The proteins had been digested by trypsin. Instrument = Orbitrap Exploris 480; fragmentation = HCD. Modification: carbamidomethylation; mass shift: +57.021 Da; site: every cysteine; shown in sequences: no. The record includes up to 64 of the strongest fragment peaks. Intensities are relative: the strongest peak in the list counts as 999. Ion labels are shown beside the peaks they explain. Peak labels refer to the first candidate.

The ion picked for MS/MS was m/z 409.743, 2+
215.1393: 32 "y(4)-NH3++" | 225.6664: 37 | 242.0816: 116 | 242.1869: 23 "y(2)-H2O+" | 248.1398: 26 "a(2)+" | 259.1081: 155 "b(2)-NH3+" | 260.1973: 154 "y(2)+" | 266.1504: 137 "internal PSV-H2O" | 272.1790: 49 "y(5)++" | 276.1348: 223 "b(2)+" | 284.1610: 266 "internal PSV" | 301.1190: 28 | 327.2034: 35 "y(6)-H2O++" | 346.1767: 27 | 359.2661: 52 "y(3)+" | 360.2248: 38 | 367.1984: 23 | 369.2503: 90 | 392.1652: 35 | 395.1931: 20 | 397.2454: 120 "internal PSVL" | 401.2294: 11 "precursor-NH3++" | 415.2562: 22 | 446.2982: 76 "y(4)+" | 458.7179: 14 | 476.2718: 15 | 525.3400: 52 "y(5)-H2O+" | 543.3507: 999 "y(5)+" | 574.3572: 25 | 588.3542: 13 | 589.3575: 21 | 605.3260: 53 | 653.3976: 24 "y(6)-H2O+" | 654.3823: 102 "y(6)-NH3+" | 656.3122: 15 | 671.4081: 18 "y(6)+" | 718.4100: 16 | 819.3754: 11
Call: FQPSVLK
Confidence in the match: near certain, 99%
Other candidates: none
Modifications: none; Chemical formula: C39H63N9O10; Monoisotopic mass: 817.4698 Da; Bond coverage: 5 of 6